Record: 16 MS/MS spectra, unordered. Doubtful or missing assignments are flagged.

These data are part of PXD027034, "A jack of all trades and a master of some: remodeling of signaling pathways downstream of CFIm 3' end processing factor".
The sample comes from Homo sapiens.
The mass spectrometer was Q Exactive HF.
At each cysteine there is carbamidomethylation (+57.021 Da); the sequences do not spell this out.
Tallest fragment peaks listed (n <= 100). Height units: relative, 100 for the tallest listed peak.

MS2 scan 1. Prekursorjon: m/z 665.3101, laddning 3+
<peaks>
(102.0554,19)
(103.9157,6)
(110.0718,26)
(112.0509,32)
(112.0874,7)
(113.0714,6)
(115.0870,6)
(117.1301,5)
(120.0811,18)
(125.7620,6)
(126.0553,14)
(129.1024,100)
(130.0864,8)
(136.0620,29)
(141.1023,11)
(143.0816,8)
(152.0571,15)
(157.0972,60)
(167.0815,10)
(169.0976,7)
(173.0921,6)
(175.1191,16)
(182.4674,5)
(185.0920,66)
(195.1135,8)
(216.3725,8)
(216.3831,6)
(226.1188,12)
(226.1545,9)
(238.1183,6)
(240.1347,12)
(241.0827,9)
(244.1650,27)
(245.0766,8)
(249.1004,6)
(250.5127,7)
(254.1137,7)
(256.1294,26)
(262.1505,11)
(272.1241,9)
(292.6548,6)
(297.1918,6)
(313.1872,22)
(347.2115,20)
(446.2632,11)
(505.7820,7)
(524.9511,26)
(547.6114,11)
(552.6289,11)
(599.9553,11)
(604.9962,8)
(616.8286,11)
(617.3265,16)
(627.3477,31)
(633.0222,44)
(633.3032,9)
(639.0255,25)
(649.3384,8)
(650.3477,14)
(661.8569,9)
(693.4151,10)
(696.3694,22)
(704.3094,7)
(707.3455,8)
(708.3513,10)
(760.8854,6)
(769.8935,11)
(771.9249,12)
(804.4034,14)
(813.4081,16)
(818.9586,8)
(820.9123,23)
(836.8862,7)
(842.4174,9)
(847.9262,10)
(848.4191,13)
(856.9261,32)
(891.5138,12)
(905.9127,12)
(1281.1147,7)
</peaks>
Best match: unknown
Observed mass: 1992.908 Da

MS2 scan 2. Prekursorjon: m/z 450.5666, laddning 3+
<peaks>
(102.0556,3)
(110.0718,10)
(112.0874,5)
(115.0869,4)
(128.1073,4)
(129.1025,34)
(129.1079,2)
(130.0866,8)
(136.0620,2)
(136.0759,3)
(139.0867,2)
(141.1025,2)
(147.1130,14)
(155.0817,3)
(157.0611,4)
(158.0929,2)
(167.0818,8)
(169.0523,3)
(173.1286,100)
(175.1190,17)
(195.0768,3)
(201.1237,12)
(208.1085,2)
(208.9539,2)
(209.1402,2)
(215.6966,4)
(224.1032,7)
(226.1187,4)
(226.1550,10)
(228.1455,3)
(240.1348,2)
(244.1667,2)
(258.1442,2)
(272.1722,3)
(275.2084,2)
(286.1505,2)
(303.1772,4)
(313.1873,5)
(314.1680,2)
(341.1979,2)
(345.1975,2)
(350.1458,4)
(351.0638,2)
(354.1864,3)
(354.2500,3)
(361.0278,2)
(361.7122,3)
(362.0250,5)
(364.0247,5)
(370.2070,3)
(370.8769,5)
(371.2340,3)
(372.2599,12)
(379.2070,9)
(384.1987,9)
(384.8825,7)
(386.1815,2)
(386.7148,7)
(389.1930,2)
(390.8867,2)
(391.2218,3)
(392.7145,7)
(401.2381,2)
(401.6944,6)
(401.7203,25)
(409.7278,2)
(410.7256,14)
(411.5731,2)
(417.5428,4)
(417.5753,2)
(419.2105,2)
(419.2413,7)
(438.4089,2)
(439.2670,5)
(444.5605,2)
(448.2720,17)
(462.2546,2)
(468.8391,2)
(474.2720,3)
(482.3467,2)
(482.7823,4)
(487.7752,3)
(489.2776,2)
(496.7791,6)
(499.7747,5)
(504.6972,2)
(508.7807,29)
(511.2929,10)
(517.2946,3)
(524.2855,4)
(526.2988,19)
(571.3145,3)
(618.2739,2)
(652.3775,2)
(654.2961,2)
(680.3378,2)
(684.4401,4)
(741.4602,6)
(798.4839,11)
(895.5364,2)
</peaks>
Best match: SLSS(ph)PGGPSKPKK, probability 0.95
Monoisotopic mass: 1348.6752 Da; Precursor error: +2.1 ppm; Intensity explained: 43%; Observed mass: 1348.678 Da; Order not shown by the fragments: S1-L2, S3-S4, P8-K10
Assigned peaks: 173.1286 [a2] | 129.1025 [y1-H2O] | 526.2988 [y11-H3PO4^2+] | 448.2720 [y9^2+] | 147.1130 [y1] | 201.1237 [b2] | 372.2599 [y3] | 798.4839 [y8] | 130.0866 [y1-NH3] | 741.4602 [y7] | 439.2670 [y9-H2O^2+] | 313.1873 [int PSK] | 524.2855 [int PGGPSK] | 684.4401 [y6] | 482.7823 [y10-H3PO4^2+] | 370.2070 [int GPSK] | 371.2340 [y7^2+] | 354.2500 [y3-H2O] | 895.5364 [y9] | 275.2084 [y2] | 482.3467 [y4-H2O] | 444.5605 [p-H2O^3+]

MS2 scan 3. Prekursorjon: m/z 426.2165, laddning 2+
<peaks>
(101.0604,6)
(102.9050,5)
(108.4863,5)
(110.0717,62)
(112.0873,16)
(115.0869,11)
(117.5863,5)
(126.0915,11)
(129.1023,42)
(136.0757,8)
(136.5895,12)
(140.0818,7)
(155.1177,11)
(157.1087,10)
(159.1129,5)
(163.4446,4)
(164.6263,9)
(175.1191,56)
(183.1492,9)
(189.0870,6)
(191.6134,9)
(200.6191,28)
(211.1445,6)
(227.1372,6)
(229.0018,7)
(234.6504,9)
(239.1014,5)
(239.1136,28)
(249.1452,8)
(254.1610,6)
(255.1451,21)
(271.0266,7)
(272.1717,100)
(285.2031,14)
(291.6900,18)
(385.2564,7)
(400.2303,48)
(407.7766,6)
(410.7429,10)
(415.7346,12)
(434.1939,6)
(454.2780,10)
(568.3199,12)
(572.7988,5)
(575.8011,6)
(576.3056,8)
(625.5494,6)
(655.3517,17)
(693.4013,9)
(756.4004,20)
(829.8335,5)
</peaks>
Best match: S(ph)RKGAPR, probability 0.98
Monoisotopic mass: 850.4175 Da; Precursor error: +1.2 ppm; Intensity explained: 38%; Observed mass: 850.418 Da; Order not shown by the fragments: S1-K3, G4-A5
Assigned peaks: 272.1717 [y2] | 175.1191 [y1] | 400.2303 [y4] | 200.6191 [y4^2+] | 255.1451 [y2-NH3] | 112.0873 [imm(R-NH3)] | 157.1087 [y1-H2O] | 434.1939 [b3-H2O] | 254.1610 [y2-H2O]

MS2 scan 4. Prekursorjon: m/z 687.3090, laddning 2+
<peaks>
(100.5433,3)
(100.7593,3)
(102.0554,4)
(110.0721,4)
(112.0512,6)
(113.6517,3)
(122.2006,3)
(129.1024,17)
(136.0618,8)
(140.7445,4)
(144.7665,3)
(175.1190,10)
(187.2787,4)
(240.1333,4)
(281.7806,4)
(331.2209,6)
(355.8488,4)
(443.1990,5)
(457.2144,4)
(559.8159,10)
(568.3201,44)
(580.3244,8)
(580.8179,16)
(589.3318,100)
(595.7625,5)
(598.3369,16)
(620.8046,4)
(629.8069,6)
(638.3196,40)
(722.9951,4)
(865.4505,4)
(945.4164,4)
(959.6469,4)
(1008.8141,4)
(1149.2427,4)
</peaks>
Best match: unknown
Observed mass: 1372.603 Da

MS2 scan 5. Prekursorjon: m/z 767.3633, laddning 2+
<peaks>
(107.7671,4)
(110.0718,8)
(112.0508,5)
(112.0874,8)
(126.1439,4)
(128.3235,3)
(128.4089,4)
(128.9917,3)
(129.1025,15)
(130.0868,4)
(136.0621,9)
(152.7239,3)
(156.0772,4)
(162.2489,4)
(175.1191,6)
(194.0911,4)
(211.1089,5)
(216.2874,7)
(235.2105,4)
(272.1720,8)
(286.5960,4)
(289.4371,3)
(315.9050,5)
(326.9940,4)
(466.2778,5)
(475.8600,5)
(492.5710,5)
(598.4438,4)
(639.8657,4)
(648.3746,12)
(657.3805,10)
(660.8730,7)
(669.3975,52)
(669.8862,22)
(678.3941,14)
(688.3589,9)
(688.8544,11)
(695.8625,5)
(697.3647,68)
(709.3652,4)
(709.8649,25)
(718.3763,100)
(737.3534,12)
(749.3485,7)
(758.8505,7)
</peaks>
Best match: no confident match
Observed mass: 1532.712 Da

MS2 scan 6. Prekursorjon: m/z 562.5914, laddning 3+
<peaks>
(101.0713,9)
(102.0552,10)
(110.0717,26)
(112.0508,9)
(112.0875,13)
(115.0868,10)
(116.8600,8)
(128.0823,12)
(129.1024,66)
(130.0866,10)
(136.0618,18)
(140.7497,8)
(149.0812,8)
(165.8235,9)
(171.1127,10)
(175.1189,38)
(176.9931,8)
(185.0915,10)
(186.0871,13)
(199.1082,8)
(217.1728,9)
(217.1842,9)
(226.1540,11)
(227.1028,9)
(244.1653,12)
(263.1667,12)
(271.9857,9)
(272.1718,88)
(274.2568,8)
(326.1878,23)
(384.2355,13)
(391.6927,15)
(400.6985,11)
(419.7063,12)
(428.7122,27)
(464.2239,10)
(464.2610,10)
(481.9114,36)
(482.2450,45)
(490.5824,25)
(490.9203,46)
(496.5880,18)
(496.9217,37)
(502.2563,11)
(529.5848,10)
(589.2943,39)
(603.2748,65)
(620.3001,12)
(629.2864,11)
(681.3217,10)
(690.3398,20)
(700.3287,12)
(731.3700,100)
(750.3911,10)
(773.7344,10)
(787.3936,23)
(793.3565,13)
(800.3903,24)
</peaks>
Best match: not identified
Observed mass: 1684.752 Da

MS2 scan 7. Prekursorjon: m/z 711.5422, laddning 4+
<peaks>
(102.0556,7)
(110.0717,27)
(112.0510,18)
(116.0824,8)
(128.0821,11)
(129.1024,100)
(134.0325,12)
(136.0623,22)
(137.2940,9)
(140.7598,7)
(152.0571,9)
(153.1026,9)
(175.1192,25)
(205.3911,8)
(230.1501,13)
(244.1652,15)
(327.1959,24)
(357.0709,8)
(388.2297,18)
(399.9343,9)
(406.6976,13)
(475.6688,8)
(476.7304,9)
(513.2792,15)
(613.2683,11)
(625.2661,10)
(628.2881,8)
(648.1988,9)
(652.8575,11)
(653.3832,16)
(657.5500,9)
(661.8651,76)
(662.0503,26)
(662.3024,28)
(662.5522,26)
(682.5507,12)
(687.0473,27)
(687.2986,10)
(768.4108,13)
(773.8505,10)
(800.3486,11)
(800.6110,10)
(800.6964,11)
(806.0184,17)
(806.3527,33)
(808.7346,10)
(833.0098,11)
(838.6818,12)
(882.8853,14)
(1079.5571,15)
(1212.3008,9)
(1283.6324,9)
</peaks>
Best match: not identified
Observed mass: 2842.140 Da

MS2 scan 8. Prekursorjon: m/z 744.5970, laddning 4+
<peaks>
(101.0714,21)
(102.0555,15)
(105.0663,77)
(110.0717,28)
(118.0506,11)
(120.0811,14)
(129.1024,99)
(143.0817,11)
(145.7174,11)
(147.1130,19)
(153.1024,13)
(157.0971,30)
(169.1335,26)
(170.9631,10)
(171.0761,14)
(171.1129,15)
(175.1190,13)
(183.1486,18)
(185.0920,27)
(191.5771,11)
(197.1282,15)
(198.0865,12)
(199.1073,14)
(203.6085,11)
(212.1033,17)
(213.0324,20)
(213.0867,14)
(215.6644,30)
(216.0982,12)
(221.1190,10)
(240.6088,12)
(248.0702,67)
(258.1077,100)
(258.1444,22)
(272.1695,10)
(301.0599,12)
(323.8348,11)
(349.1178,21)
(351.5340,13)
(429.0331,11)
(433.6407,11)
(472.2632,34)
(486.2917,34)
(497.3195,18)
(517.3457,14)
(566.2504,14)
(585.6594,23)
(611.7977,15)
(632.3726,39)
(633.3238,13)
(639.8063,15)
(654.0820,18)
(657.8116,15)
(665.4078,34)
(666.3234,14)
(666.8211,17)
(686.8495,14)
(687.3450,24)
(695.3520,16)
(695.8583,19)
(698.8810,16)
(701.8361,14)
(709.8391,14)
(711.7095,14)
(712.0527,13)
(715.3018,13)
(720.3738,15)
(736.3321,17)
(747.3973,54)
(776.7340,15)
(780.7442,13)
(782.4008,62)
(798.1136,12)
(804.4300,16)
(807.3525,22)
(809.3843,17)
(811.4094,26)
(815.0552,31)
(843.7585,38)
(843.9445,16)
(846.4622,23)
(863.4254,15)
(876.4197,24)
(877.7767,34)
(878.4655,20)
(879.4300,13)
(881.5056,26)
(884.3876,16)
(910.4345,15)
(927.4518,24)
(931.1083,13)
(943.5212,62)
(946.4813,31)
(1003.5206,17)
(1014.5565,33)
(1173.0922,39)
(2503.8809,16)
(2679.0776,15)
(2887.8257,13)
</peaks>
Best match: no reliable match
Observed mass: 2974.359 Da

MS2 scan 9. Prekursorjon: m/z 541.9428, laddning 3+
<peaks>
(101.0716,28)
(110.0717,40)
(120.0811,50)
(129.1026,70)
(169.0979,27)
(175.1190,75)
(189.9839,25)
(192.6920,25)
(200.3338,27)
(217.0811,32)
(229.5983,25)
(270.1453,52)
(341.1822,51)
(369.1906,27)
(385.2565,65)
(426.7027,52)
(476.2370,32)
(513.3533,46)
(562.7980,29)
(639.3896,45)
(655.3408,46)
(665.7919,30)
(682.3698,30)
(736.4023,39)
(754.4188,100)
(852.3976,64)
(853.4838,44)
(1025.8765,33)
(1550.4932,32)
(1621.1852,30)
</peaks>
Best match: no peptide assigned
Observed mass: 1622.807 Da

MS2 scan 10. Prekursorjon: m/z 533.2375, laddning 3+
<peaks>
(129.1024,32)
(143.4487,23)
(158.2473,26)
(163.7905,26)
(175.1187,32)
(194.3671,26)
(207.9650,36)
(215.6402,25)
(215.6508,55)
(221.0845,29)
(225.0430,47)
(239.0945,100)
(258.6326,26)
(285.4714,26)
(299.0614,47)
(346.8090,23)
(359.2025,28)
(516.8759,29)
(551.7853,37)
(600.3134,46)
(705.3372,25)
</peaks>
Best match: no confident match
Observed mass: 1596.691 Da

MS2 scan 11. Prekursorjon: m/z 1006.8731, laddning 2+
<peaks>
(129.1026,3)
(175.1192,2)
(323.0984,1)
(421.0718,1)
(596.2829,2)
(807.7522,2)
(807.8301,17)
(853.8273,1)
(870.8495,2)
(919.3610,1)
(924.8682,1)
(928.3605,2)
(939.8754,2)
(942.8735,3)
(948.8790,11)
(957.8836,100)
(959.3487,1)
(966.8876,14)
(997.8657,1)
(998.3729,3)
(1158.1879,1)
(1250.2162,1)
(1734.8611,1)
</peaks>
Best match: unidentified
Observed mass: 2011.732 Da

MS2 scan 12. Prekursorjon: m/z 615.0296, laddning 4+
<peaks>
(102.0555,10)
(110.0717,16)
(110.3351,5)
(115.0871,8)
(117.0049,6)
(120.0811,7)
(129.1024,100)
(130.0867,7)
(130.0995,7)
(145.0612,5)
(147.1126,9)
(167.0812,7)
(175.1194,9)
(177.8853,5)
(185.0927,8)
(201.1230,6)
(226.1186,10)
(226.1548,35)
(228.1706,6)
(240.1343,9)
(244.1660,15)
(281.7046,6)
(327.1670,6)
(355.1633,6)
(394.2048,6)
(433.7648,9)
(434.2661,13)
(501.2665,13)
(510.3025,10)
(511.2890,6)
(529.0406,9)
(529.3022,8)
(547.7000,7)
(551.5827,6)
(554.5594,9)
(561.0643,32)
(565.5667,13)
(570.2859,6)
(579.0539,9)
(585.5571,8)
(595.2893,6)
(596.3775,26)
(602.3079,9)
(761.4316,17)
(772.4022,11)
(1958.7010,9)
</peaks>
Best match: no peptide assigned
Observed mass: 2456.089 Da

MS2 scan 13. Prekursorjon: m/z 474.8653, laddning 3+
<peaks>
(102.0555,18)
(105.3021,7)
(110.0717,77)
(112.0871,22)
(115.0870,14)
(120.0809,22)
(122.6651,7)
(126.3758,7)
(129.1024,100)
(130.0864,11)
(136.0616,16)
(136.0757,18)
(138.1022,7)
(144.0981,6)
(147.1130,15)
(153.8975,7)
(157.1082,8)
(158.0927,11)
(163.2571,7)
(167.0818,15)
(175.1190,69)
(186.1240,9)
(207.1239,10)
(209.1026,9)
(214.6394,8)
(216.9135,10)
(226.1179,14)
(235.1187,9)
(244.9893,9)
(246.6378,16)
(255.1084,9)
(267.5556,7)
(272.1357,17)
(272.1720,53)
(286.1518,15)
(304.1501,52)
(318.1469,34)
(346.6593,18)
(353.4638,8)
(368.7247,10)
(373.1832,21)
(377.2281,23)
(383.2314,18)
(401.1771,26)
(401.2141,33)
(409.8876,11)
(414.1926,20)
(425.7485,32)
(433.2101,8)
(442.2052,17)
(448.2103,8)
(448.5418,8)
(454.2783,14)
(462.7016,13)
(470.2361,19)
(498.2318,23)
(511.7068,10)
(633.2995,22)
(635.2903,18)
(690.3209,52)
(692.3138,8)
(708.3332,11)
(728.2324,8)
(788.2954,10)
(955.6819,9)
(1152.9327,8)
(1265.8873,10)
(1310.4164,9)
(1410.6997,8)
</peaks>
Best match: DREPHGYS(ph)PER, probability 0.99
Monoisotopic mass: 1421.5725 Da; Precursor error: +1.1 ppm; Intensity explained: 49%; Observed mass: 1421.574 Da; Order not shown by the fragments: D1-R2, Y7-S8, P9-E10
Assigned peaks: 110.0717 [imm(H)] | 175.1190 [y1] | 690.3209 [y6-H3PO4] | 318.1469 [b5^2+] | 401.2141 [y3] | 401.1771 [b3] | 498.2318 [b4] | 112.0871 [imm(R-NH3)] | 633.2995 [y5-H3PO4] | 373.1832 [a3] | 414.1926 [y7-H3PO4^2+] | 470.2361 [y4-H3PO4] | 635.2903 [b5] | 136.0757 [imm(Y)] | 346.6593 [b6^2+] | 102.0555 [imm(E)] | 442.2052 [p-H3PO4^3+] | 272.1357 [b2] | 286.1518 [y2-H2O] | 462.7016 [b8-H3PO4^2+] | 158.0927 [y1-NH3] | 207.1239 [int PH-CO] | 788.2954 [y6] | 255.1084 [b2-NH3] | 235.1187 [int PH] | 157.1082 [y1-H2O] | 692.3138 [b6]

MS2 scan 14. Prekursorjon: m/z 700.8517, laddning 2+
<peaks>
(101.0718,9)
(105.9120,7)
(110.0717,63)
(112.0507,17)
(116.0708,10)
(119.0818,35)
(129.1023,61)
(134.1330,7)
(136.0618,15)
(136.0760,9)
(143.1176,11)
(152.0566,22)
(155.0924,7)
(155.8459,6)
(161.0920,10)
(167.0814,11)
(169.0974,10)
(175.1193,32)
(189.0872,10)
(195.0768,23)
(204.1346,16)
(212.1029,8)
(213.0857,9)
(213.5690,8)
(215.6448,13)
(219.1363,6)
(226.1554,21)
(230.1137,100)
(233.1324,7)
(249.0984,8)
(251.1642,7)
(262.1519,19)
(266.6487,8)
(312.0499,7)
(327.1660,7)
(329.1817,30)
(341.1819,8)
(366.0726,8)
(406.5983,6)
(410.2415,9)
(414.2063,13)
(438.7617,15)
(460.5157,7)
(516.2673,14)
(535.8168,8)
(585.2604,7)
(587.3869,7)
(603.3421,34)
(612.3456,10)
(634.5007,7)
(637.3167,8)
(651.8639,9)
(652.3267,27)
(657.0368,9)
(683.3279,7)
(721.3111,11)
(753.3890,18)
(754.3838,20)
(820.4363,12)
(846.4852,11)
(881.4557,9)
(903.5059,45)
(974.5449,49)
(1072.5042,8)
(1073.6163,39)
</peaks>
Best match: unidentified
Observed mass: 1399.689 Da

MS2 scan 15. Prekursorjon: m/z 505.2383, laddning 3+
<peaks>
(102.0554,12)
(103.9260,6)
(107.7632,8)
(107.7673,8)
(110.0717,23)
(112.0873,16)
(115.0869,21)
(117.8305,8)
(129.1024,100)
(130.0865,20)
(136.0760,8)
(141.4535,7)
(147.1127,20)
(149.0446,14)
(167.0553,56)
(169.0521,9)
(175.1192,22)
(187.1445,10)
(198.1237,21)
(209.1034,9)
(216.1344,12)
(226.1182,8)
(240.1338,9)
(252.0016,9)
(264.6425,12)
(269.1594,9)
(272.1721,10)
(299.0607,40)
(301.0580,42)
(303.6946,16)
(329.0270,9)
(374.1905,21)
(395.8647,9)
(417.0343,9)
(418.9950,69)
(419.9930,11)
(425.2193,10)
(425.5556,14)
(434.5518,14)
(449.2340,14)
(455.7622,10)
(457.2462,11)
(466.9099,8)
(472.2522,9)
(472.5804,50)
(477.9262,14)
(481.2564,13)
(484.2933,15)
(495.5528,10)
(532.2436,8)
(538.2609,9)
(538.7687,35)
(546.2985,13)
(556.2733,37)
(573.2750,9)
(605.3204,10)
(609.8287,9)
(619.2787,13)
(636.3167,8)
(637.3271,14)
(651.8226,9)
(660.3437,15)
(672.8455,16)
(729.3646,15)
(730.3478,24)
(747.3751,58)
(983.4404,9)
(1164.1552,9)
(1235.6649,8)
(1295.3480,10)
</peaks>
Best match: AAS(ph)KDTISNNREK, probability 0.98
Monoisotopic mass: 1512.6934 Da; Precursor error: -0.2 ppm; Intensity explained: 42%; Observed mass: 1512.693 Da; Order not shown by the fragments: A1-K4, T6-I7, N10-E12
Assigned peaks: 129.1024 [y1-H2O] | 747.3751 [y6] | 472.5804 [p-H3PO4^3+] | 556.2733 [b6-H3PO4] | 538.7687 [y9^2+] | 730.3478 [y6-NH3] | 374.1905 [y6^2+] | 115.0869 [a2] | 147.1127 [y1] | 130.0865 [y1-NH3] | 112.0873 [imm(R-NH3)] | 672.8455 [y12-H3PO4^2+] | 729.3646 [y6-H2O] | 660.3437 [y5] | 637.3271 [y11-H3PO4^2+] | 546.2985 [y4] | 481.2564 [y8^2+] | 102.0554 [imm(E)] | 472.2522 [y8-H2O^2+]

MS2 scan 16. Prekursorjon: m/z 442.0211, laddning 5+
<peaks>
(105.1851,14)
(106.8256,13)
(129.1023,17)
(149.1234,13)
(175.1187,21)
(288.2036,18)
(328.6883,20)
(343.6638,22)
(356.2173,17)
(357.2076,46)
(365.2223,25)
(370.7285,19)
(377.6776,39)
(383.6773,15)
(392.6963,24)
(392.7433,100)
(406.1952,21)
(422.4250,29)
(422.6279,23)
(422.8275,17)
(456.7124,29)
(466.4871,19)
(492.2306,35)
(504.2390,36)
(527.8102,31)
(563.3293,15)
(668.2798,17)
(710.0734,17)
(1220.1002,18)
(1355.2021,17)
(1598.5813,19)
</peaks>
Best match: unidentified
Observed mass: 2205.069 Da